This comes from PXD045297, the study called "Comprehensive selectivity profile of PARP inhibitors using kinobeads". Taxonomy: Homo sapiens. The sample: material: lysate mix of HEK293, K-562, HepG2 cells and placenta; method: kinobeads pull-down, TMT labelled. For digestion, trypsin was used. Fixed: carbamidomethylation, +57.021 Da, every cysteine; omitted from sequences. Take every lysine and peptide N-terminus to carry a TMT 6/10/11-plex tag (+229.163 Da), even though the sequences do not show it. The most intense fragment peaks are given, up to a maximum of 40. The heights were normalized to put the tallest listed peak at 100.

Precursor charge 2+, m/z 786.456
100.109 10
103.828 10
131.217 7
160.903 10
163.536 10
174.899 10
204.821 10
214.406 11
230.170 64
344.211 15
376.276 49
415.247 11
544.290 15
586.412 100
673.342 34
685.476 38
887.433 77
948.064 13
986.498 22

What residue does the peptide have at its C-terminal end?
The residue is lysine (K).

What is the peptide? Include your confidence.
NAEEVDVPIK (99%)

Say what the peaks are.
586.412 y3, 887.433 b6, 230.170 cleaved tag, 376.276 y1, 685.476 y4, 673.342 b4, 986.498 b7, 544.290 b3, 344.211 b1, 415.247 b2